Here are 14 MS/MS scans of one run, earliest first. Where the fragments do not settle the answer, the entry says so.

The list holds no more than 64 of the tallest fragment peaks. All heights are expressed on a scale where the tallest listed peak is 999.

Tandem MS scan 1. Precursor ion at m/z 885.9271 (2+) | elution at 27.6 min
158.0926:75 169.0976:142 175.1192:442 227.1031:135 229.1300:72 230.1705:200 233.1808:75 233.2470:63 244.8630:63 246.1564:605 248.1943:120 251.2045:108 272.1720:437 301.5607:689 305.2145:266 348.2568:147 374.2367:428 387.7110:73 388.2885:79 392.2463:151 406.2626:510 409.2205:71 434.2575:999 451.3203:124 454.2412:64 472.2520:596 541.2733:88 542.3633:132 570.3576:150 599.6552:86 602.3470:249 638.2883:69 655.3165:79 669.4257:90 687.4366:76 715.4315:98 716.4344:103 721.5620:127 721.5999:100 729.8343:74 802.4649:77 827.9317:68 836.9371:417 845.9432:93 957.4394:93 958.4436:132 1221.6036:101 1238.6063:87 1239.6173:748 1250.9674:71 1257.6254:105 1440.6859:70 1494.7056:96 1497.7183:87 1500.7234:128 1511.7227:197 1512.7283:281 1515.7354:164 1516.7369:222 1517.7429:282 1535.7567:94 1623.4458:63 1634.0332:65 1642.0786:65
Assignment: [TMTpro]-EPAISSQNS[Phospho]PEAR picked at isotope +1
Posterior probability: 0.95
Modifications: a TMTpro tag on the N-terminus and phosphorylation on S9; Matched intensity: 45%; Protein's organism: Mus musculus; Precursor neutral mass: 1769.840 Da (M+1 peak)
Explained peaks: 158.0926 -> y1-NH3, 175.1192 -> y1, 229.1300 -> y2-NH3, 246.1564 -> y2, 305.2145 -> cleaved tag, 406.2626 -> a1, 434.2575 -> b1, 454.2412 -> y4-H2O, 472.2520 -> y4, 541.2733 -> y5-H3PO4, 602.3470 -> b3, 655.3165 -> y6-H3PO4, 687.4366 -> a4, 715.4315 -> b4, 716.4344 -> b4 iso1, 802.4649 -> b5, 957.4394 -> y9-H3PO4, 958.4436 -> y9-H3PO4 iso1, 1238.6063 -> y12-H3PO4, 1239.6173 -> y12-H3PO4 iso1

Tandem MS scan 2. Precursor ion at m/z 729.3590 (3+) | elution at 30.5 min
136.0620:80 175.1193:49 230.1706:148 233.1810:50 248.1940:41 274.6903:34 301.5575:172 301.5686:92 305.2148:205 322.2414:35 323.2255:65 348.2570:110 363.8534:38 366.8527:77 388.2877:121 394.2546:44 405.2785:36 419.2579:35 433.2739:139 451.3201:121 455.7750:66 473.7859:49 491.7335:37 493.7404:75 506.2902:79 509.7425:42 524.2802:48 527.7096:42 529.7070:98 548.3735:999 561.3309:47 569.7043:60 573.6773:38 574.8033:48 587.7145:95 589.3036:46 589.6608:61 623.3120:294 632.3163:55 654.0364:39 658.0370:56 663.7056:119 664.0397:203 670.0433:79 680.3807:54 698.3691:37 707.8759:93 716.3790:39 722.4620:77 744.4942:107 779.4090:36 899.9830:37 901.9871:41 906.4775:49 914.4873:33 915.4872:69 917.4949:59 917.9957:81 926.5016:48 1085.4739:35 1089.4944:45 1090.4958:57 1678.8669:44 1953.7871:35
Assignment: [TMTpro]-QQS[Phospho]SSSRES[Phospho]PVPK[TMTpro] picked at isotope +1
Posterior probability: 0.40
Precursor neutral mass: 2185.055 Da (M+1 peak)
Explained peaks: 274.6903 -> y2++, 305.2148 -> cleaved tag, 405.2785 -> a1, 433.2739 -> b1, 451.3201 -> y1, 524.2802 -> b7-H3PO4++, 548.3735 -> y2, 561.3309 -> b2, 680.3807 -> y10-H3PO4++, 744.4942 -> y4

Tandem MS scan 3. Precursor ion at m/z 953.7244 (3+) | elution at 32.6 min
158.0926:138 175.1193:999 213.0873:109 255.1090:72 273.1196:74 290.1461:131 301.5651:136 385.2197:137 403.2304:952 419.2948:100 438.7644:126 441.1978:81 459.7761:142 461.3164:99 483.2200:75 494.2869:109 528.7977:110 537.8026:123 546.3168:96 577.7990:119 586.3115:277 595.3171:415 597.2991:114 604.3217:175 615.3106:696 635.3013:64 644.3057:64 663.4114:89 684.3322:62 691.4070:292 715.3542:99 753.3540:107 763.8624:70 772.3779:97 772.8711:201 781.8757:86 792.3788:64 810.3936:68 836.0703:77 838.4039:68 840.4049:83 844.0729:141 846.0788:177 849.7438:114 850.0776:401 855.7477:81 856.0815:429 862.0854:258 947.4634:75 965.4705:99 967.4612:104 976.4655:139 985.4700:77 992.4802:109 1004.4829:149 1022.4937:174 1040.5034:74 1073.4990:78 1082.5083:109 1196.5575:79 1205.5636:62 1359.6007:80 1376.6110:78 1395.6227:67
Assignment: [TMTpro]-RTEARS[Phospho]SDEENGPPS[Phospho]S[Phospho]PDLDR
Posterior probability: 0.65
Alternatives: [TMTpro]-RTEARSS[Phospho]DEENGPPS[Phospho]S[Phospho]PDLDR, probability 0.15; [TMTpro]-RTEARS[Phospho]S[Phospho]DEENGPPSS[Phospho]PDLDR, probability 0.15
Localization is not certain.
Protein's organism: Mus musculus; Precursor neutral mass: 2858.151 Da
Explained peaks, taking the likeliest candidate: 158.0926 -> y1-NH3, 175.1193 -> y1, 213.0873 -> int. PD, 273.1196 -> y2-NH3, 290.1461 -> y2, 385.2197 -> y3-H2O, 403.2304 -> y3, 441.1978 -> int. PDLD, 459.7761 -> b5++, 461.3164 -> b1, 494.2869 -> b6-H3PO4++, 537.8026 -> b7-H3PO4++, 595.3171 -> b8-H3PO4++, 597.2991 -> y5-H2O, 615.3106 -> y5, 635.3013 -> b8-H2O++, 644.3057 -> b8++, 663.4114 -> a3, 684.3322 -> y6-H3PO4, 691.4070 -> b3

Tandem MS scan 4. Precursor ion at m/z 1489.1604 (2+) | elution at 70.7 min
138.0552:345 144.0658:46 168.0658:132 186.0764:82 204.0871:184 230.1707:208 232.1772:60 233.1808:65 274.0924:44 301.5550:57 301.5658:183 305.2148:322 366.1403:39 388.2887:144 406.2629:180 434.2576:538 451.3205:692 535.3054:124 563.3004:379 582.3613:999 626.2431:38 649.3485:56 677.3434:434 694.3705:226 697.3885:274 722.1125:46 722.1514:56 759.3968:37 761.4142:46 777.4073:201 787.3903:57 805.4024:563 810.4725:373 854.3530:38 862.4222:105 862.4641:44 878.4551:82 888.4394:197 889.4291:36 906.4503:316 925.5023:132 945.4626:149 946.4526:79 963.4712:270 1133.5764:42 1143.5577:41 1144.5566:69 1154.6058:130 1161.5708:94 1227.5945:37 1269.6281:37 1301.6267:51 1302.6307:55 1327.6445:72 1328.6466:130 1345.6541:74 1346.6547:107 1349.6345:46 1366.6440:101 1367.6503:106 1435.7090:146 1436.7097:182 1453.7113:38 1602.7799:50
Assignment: [TMTpro]-EENQTGPTTT[Phospho]PS[Phospho]DTQDLDMK[TMTpro] picked at isotope +1
Posterior probability: 0.75
Alternatives: [TMTpro]-EENQTGPTT[Phospho]TPS[Phospho]DTQDLDMK[TMTpro] picked at isotope +1, probability 0.20
Localization is not certain.
Protein's organism: Mus musculus; Precursor neutral mass: 2976.306 Da (M+1 peak)
Explained peaks, taking the likeliest candidate: 305.2148 -> cleaved tag, 406.2629 -> a1, 434.2576 -> b1, 451.3205 -> y1, 535.3054 -> a2, 563.3004 -> b2, 582.3613 -> y2, 649.3485 -> a3, 677.3434 -> b3, 697.3885 -> y3, 777.4073 -> a4, 787.3903 -> b4-H2O, 805.4024 -> b4, 810.4725 -> y4, 878.4551 -> a5, 888.4394 -> b5-H2O, 889.4291 -> b5-NH3, 906.4503 -> b5, 925.5023 -> y5, 945.4626 -> b6-H2O, 946.4526 -> b6-NH3, 963.4712 -> b6, 1133.5764 -> a8, 1143.5577 -> b8-H2O, 1144.5566 -> b8-H2O iso1, 1154.6058 -> y7, 1161.5708 -> b8, 1269.6281 -> y8, 1345.6541 -> b10-H3PO4, 1346.6547 -> b10-H3PO4 iso1, 1435.7090 -> y10-H3PO4, 1436.7097 -> y10-H3PO4 iso1

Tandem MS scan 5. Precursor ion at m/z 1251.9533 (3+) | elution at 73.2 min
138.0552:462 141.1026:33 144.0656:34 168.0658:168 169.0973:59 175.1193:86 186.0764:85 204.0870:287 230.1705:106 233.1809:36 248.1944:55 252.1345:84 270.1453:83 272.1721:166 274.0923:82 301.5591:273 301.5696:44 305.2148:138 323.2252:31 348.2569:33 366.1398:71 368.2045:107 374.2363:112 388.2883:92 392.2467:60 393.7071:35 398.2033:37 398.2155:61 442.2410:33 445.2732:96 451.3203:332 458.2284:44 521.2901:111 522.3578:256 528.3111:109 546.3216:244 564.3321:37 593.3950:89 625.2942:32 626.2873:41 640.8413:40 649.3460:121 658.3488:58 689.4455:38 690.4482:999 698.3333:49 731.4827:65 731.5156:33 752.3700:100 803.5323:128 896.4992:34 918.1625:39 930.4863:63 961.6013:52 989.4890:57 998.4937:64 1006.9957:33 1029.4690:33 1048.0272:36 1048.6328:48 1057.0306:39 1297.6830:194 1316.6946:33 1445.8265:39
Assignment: [TMTpro]-S[Phospho]ATPATDGRAT[Phospho]PATEESTVPATQSSALPAAK[TMTpro] picked at isotope +1
Posterior probability: 0.15
Alternatives: [TMTpro]-SAT[Phospho]PATDGRAT[Phospho]PATEESTVPATQSSALPAAK[TMTpro] picked at isotope +1, probability 0.15; [TMTpro]-S[Phospho]ATPATDGRATPATEES[Phospho]TVPATQSSALPAAK[TMTpro] picked at isotope +1, probability 0.05; [TMTpro]-SAT[Phospho]PATDGRATPATEES[Phospho]TVPATQSSALPAAK[TMTpro] picked at isotope +1, probability 0.05
Localization is not certain.
Precursor neutral mass: 3752.838 Da (M+1 peak)
Explained peaks, taking the likeliest candidate: 252.1345 -> int. ATP-H2O, 270.1453 -> int. ATP, 305.2148 -> cleaved tag, 398.2033 -> int. PATQ, 445.2732 -> b2-H3PO4, 451.3203 -> y1, 522.3578 -> y2, 546.3216 -> b3-H3PO4, 593.3950 -> y3, 626.2873 -> b3-H2O, 690.4482 -> y4, 698.3333 -> b11-H3PO4++, 803.5323 -> y5, 930.4863 -> b7-H3PO4, 961.6013 -> y7, 1048.6328 -> y8, 1445.8265 -> y12

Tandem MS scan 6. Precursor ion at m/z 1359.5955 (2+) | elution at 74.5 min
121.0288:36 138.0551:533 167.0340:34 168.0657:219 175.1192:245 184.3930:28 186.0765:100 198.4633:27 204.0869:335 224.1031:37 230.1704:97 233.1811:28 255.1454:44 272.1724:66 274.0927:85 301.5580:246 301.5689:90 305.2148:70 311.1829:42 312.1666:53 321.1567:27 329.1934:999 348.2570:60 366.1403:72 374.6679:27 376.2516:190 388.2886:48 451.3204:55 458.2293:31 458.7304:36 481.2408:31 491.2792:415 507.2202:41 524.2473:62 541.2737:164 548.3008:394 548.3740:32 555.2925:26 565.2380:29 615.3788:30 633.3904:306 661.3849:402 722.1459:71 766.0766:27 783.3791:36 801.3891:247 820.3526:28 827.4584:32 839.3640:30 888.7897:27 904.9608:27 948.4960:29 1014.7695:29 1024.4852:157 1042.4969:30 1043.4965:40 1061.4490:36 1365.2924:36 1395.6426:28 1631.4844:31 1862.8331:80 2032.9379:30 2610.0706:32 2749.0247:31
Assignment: [TMTpro]-AN[Deamidated]GLPS[Phospho]GPET[Phospho]ASEPGSPYPDGPR
Posterior probability: 0.90
Modifications: a TMTpro tag on the N-terminus, deamidation on N2, phosphorylation on S6 and phosphorylation on T10; Matched intensity: 57%; Protein's organism: Mus musculus; Precursor neutral mass: 2717.176 Da
Explained peaks: 175.1192 -> y1, 255.1454 -> y2-NH3, 272.1724 -> y2, 305.2148 -> cleaved tag, 311.1829 -> y3-H2O, 312.1666 -> y3-NH3, 329.1934 -> y3, 348.2570 -> a1, 376.2516 -> b1, 491.2792 -> b2, 524.2473 -> y5-NH3, 541.2737 -> y5, 548.3008 -> b3, 633.3904 -> a4, 661.3849 -> b4, 783.3791 -> y7-H2O, 801.3891 -> y7, 827.4584 -> b6-H3PO4, 1024.4852 -> y10-H2O, 1042.4969 -> y10

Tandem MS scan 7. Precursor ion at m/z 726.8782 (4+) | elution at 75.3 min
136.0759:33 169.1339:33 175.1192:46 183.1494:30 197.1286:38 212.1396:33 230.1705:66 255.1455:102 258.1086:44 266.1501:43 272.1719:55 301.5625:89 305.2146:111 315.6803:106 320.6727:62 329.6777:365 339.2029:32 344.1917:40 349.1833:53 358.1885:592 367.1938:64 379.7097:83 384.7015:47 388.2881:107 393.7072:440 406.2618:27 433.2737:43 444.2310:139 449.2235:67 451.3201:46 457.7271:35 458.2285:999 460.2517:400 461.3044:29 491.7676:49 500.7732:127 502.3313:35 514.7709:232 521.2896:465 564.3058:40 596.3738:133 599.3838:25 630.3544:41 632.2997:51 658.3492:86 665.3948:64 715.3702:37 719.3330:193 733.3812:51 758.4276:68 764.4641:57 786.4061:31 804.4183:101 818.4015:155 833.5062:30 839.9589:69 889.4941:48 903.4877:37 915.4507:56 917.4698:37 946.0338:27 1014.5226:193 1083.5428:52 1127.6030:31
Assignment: [TMTpro]-TDHGAEIVYK[TMTpro]S[Phospho]PVVSGDTSPR picked at isotope +1
Posterior probability: 0.99
Modifications: a TMTpro tag on the N-terminus, a TMTpro tag on K10 and phosphorylation on S11; Matched intensity: 78%; Protein's organism: Mus musculus; Precursor neutral mass: 2903.484 Da (M+1 peak)
Explained peaks: 136.0759 -> immonium Y, 169.1339 -> int. PV-CO, 175.1192 -> y1, 197.1286 -> int. PV, 255.1455 -> y2-NH3, 258.1086 -> int. GAE, 272.1719 -> y2, 305.2146 -> cleaved tag, 320.6727 -> b3-H2O++, 329.6777 -> b3++, 349.1833 -> b4-H2O++, 358.1885 -> b4++, 384.7015 -> b5-H2O++, 393.7072 -> b5++, 406.2618 -> b1, 449.2235 -> b6-H2O++, 458.2285 -> b6++, 460.2517 -> y4, 514.7709 -> b7++, 521.2896 -> b2, 564.3058 -> b8++, 596.3738 -> int. YK[TMTpro], 630.3544 -> a3, 632.2997 -> y6, 658.3492 -> b3, 715.3702 -> b4, 719.3330 -> y7, 758.4276 -> y12-H3PO4++, 786.4061 -> b5, 818.4015 -> y8, 839.9589 -> y13-H3PO4++, 889.4941 -> y14-H3PO4++, 915.4507 -> b6, 917.4698 -> y9, 946.0338 -> y15-H3PO4++, 1014.5226 -> y10, 1083.5428 -> y11-H3PO4, 1127.6030 -> b8

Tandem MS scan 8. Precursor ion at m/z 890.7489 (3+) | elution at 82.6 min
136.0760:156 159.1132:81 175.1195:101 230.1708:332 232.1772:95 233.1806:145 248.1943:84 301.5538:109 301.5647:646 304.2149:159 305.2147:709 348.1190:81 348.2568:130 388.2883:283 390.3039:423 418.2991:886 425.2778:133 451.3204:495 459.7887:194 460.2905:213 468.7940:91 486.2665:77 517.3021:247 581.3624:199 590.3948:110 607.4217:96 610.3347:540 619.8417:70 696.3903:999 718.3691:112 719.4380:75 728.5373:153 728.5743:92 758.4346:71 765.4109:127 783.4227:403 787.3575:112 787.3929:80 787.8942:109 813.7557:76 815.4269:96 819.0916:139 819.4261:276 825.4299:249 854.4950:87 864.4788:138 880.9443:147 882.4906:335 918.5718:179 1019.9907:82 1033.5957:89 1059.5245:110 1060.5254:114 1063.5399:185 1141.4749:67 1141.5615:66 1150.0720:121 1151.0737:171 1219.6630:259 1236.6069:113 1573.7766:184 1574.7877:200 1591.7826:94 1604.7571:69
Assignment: [TMTpro]-LYDSVSS[Phospho]TDGEDS[Phospho]LERK[TMTpro] picked at isotope +1
Posterior probability: 0.65
Alternatives: [TMTpro]-LYDSVS[Phospho]STDGEDS[Phospho]LERK[TMTpro] picked at isotope +1, probability 0.30
Localization is not certain.
Protein's organism: Mus musculus; Precursor neutral mass: 2669.225 Da (M+1 peak)
Explained peaks, taking the likeliest candidate: 136.0760 -> immonium Y, 304.2149 -> y2++, 305.2147 -> cleaved tag, 390.3039 -> a1, 418.2991 -> b1, 425.2778 -> y4++, 451.3204 -> y1, 459.7887 -> y5-H3PO4++, 460.2905 -> y5-H3PO4++ iso1, 517.3021 -> y6-H3PO4++, 581.3624 -> b2, 590.3948 -> y2-NH3, 607.4217 -> y2, 610.3347 -> y8-H3PO4++, 696.3903 -> b3, 718.3691 -> y10-H3PO4++, 719.4380 -> y3-NH3, 765.4109 -> b4-H2O, 783.4227 -> b4, 854.4950 -> a5, 864.4788 -> b5-H2O, 882.4906 -> b5, 918.5718 -> y5-H3PO4, 1033.5957 -> y6-H3PO4, 1219.6630 -> y8-H3PO4

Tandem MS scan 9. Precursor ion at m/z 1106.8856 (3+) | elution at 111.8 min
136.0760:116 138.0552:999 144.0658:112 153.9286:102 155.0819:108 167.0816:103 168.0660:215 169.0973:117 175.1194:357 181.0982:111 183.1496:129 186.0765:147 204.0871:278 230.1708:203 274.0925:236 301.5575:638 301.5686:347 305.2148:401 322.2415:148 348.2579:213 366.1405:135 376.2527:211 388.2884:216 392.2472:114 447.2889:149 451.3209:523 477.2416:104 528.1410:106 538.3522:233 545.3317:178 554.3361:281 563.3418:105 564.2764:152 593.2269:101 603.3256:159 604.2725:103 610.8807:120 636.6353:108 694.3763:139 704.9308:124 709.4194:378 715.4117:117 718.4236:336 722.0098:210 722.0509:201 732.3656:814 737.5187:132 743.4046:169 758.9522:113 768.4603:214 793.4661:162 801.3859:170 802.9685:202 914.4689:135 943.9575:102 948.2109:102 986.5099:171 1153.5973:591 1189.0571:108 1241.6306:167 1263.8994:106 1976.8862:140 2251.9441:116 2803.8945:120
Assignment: [TMTpro]-K[TMTpro]SS[Phospho]VDLSQVSM[Oxidation]LSPAALS[Phospho]PASSSQR picked at isotope +1
Posterior probability: 0.60
Alternatives: [TMTpro]-K[TMTpro]S[Phospho]SVDLSQVSM[Oxidation]LSPAALS[Phospho]PASSSQR picked at isotope +1, probability 0.25
Localization is not certain.
Precursor neutral mass: 3317.635 Da (M+1 peak)
Explained peaks, taking the likeliest candidate: 175.1194 -> y1, 305.2148 -> cleaved tag, 447.2889 -> b3-H3PO4++, 477.2416 -> y4, 554.3361 -> b5-H3PO4++, 564.2764 -> y5, 603.3256 -> b5++, 610.8807 -> b6-H3PO4++, 694.3763 -> b7-H2O++, 718.4236 -> b8-H3PO4++, 732.3656 -> y7, 737.5187 -> b1, 801.3859 -> y8-H3PO4, 914.4689 -> y9-H3PO4, 1153.5973 -> b16++

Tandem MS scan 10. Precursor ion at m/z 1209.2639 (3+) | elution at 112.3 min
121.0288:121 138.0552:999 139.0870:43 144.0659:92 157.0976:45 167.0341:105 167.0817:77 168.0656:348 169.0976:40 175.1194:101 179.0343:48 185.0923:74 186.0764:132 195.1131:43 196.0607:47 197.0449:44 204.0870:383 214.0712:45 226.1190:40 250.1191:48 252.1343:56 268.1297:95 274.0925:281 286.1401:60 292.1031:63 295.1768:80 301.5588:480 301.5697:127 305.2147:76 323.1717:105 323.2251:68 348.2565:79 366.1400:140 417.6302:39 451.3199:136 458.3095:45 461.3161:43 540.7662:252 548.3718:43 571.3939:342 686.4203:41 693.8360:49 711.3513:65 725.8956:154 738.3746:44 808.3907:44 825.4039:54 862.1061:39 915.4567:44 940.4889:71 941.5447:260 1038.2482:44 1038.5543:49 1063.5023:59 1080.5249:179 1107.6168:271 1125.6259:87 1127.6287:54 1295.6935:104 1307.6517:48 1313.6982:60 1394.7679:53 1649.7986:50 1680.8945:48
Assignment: [TMTpro]-RDTSSNDINGGVEPT[Phospho]PSTVSTPSPSADLLGLR picked at isotope +1
Posterior probability: 0.40
Alternatives: [TMTpro]-RDTSSNDINGGVEPTPSTVST[Phospho]PSPSADLLGLR picked at isotope +1, probability 0.20; [TMTpro]-RDTSSNDINGGVEPTPSTVSTPS[Phospho]PSADLLGLR picked at isotope +1, probability 0.15; [TMTpro]-RDTSSNDINGGVEPTPSTVS[Phospho]TPSPSADLLGLR picked at isotope +1, probability 0.05
Localization is not certain.
Protein's organism: Mus musculus; Precursor neutral mass: 3624.770 Da (M+1 peak)
Explained peaks, taking the likeliest candidate: 175.1194 -> y1, 268.1297 -> int. GVE-H2O, 286.1401 -> int. GVE, 305.2147 -> cleaved tag, 458.3095 -> y4, 461.3161 -> b1, 540.7662 -> b7++, 571.3939 -> y5, 686.4203 -> y6, 711.3513 -> b11++, 825.4039 -> b13++, 915.4567 -> b15-H3PO4++, 941.5447 -> y9, 1063.5023 -> b7-NH3, 1080.5249 -> b7, 1107.6168 -> y11-H2O, 1125.6259 -> y11, 1295.6935 -> y13-H2O, 1307.6517 -> b9, 1313.6982 -> y13, 1394.7679 -> y14-H2O, 1649.7986 -> b13, 1680.8945 -> y17-NH3

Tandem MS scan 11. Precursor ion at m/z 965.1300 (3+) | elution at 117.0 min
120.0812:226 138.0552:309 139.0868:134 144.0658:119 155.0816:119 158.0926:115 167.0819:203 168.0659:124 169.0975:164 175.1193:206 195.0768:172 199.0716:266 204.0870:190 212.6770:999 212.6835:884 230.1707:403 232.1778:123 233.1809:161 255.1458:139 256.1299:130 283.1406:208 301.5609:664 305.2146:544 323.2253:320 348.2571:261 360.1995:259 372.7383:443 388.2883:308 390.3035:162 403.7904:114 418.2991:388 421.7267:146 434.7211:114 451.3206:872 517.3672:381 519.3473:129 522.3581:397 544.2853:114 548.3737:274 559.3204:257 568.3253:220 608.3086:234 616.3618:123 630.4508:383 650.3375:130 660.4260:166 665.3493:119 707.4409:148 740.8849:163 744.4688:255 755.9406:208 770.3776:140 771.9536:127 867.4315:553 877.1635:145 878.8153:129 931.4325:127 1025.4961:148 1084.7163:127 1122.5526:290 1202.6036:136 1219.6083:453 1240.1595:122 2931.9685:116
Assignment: [TMTpro]-LTRS[Phospho]PFEIIS[Phospho]PPASPPEM[Oxidation]TGQR picked at isotope +2
Posterior probability: 0.45
Alternatives: [TMTpro]-LTRS[Phospho]PFEIISPPAS[Phospho]PPEM[Oxidation]TGQR picked at isotope +2, probability 0.40
Localization is not certain.
Protein's organism: Mus musculus; Precursor neutral mass: 2892.368 Da (M+2 peak)
Explained peaks, taking the likeliest candidate: 120.0812 -> immonium F, 158.0926 -> y1-NH3, 175.1193 -> y1, 305.2146 -> cleaved tag, 360.1995 -> y3, 372.7383 -> b4-H3PO4++, 390.3035 -> a1, 418.2991 -> b1, 421.7267 -> b4++, 519.3473 -> b2, 544.2853 -> y5-CH4SO, 559.3204 -> b7-H3PO4++, 608.3086 -> b7++, 744.4688 -> b4-H3PO4, 770.3776 -> y7-CH4SO, 867.4315 -> y8-CH4SO, 931.4325 -> y8, 1025.4961 -> y10-CH4SO, 1122.5526 -> y11-CH4SO, 1219.6083 -> y12-CH4SO

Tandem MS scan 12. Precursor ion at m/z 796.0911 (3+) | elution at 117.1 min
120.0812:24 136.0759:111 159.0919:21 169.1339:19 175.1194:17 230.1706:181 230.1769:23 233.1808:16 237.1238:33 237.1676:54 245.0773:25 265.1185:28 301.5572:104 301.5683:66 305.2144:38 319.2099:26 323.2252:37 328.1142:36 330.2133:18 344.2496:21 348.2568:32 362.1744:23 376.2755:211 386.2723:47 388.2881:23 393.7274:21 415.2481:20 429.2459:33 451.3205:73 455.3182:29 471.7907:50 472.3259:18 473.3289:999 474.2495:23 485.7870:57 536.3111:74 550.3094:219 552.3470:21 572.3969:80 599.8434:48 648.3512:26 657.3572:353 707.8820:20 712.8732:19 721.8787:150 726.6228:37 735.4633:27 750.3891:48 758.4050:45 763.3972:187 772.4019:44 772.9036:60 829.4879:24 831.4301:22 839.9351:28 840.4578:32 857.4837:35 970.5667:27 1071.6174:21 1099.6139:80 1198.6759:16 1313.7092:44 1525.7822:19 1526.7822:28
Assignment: not identified
Precursor neutral mass: 2385.251 Da

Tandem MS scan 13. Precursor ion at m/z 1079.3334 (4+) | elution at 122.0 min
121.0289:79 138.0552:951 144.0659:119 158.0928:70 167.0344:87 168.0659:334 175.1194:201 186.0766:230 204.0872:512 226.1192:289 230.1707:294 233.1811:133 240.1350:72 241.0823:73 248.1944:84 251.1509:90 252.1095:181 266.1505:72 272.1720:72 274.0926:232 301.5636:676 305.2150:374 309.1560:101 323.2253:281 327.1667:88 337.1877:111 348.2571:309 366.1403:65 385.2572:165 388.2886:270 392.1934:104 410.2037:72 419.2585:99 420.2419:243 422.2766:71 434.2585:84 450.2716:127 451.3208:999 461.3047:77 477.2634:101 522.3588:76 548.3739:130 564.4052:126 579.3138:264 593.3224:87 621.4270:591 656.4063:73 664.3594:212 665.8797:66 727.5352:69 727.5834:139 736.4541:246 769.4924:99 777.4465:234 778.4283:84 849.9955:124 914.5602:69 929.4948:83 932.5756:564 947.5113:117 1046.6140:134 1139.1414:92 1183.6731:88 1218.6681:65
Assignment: [TMTpro]-NSSAITS[Phospho]PK[TMTpro]GS[Phospho]LPPAALEPQTTVIHNPVDGIK[TMTpro] picked at isotope +2
Posterior probability: 0.30
Alternatives: [TMTpro]-NSSAITS[Phospho]PK[TMTpro]GSLPPAALEPQTT[Phospho]VIHNPVDGIK[TMTpro] picked at isotope +2, probability 0.20; [TMTpro]-NSSAITS[Phospho]PK[TMTpro]GSLPPAALEPQT[Phospho]TVIHNPVDGIK[TMTpro] picked at isotope +2, probability 0.20; [TMTpro]-NSSAIT[Phospho]SPK[TMTpro]GS[Phospho]LPPAALEPQTTVIHNPVDGIK[TMTpro] picked at isotope +2, probability 0.05
Localization is not certain.
Precursor neutral mass: 4313.304 Da (M+2 peak)
Explained peaks, taking the likeliest candidate: 240.1350 -> int. PAA, 266.1505 -> int. PPA, 305.2150 -> cleaved tag, 309.1560 -> int. PQT-H2O, 327.1667 -> int. PQT, 337.1877 -> int. PPAA, 419.2585 -> b1, 450.2716 -> int. PPAAL, 451.3208 -> y1, 564.4052 -> y2, 579.3138 -> int. PPAALE, 593.3224 -> b3, 621.4270 -> y3, 664.3594 -> b4, 736.4541 -> y4, 777.4465 -> b5, 914.5602 -> y6-H2O, 932.5756 -> y6, 947.5113 -> b7-H3PO4, 1046.6140 -> y7, 1183.6731 -> y8

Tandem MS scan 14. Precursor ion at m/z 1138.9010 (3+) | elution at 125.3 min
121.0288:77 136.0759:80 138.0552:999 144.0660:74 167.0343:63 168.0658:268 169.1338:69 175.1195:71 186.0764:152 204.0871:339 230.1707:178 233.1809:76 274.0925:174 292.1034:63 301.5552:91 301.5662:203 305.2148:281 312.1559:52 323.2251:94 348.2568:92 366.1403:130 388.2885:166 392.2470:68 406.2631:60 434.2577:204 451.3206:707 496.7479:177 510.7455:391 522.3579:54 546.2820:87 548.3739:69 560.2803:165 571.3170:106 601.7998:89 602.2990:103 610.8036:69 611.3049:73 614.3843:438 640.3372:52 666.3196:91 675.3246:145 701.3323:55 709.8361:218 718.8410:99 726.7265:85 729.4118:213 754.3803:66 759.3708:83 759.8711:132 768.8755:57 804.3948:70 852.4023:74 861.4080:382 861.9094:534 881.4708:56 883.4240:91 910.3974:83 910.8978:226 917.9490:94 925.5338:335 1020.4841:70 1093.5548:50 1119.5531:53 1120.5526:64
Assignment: [TMTpro]-EHS[Phospho]NEHVTESVADLLALEEPVDYK[TMTpro] picked at isotope +2
Posterior probability: 0.99
Modifications: a TMTpro tag on the N-terminus, phosphorylation on S3 and a TMTpro tag on K24; Matched intensity: 51%; Protein's organism: Mus musculus; Precursor neutral mass: 3413.681 Da (M+2 peak)
Explained peaks: 136.0759 -> immonium Y, 305.2148 -> cleaved tag, 312.1559 -> int. PVD, 406.2631 -> a1, 434.2577 -> b1, 451.3206 -> y1, 510.7455 -> b6-H3PO4++, 560.2803 -> b7-H3PO4++, 571.3170 -> b2, 610.8036 -> b8-H3PO4++, 611.3049 -> b8-H3PO4++ iso1, 614.3843 -> y2, 640.3372 -> b3-H3PO4, 675.3246 -> b9-H3PO4++, 718.8410 -> b10-H3PO4++, 729.4118 -> y3, 754.3803 -> b4-H3PO4, 861.4080 -> b13-H3PO4++, 861.9094 -> b13-H3PO4++ iso1, 883.4240 -> b5-H3PO4, 910.3974 -> b13++, 910.8978 -> b13++ iso1, 917.9490 -> b14-H3PO4++, 925.5338 -> y5, 1020.4841 -> b6-H3PO4, 1119.5531 -> b7-H3PO4, 1120.5526 -> b7-H3PO4 iso1

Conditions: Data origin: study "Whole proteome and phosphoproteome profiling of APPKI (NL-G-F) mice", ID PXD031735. The sample analysed here came from Mus musculus. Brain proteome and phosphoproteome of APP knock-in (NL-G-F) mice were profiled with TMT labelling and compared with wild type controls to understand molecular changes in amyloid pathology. Recorded for this sample: material: brain. Enzyme used for proteolysis: trypsin. Note that the data were acquired on Q Exactive HF with HCD fragmentation.